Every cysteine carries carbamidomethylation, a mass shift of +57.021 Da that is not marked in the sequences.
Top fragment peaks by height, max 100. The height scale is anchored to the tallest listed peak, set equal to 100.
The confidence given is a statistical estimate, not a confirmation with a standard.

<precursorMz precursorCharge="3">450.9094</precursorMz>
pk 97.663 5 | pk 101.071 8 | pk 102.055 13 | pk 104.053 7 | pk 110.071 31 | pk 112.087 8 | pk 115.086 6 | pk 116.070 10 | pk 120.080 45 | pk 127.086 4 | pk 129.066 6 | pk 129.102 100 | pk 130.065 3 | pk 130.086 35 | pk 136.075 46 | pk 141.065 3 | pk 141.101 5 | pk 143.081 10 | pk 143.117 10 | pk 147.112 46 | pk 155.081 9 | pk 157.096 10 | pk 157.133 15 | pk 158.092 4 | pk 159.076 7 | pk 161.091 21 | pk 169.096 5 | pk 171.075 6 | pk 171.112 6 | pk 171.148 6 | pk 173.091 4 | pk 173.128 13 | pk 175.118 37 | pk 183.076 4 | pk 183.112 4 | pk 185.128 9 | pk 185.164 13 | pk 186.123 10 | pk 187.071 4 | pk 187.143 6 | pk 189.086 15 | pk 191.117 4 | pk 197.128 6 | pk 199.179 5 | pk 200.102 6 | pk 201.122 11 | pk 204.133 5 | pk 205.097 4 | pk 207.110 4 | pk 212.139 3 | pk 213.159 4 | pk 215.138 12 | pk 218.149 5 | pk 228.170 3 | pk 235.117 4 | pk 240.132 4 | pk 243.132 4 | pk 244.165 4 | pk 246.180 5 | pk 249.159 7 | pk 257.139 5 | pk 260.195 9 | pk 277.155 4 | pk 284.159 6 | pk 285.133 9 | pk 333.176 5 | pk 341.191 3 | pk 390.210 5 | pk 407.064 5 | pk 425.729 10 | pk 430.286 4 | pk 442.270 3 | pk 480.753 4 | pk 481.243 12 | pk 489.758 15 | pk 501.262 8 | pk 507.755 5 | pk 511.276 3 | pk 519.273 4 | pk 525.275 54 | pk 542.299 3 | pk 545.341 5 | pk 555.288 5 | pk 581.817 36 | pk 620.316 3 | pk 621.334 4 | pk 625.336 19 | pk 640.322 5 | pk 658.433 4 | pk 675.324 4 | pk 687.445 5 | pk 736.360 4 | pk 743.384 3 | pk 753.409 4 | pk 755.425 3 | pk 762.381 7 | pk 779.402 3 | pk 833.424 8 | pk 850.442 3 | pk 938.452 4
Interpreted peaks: 101.071 imm Q, 102.055 imm E, 112.087 imm R-NH3, 136.075 imm Y, 158.092 y1-NH3, 161.091 a2, 171.075 b2-H2O, 175.118 y1, 189.086 b2, 284.159 b3-H2O, 390.210 y6 2+, 425.729 y7 2+, 430.286 y3, 480.753 y8-H2O 2+, 481.243 y8-NH3 2+, 489.758 y8 2+, 501.262 b5, 525.275 y9 2+, 542.299 y4-NH3, 581.817 y10 2+, 625.336 y11 2+, 762.381 y6-NH3, 779.402 y6, 833.424 y7-NH3, 850.442 y7
Suggested sequence: TSLAQAGYEVRR (99%)
Modified residues: none; Error: +0.9 ppm; Bond coverage: 8 of 11; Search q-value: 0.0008; Neutral mass: 1349.706 Da; Residues whose order the peaks leave open: G7-E9, V10-R11

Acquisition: Calculus (<10 mg) decalcified with EDTA (Tryps-IN protocol); EDTA supernatant and washed pellet fractions digested with trypsin and Lys-C, C18 StageTip cleanup; LC-MS/MS on Orbitrap Q Exactive Plus. Enzyme used for proteolysis: trypsin. Peptides were fragmented with HCD and the spectra were recorded on Q Exactive Plus.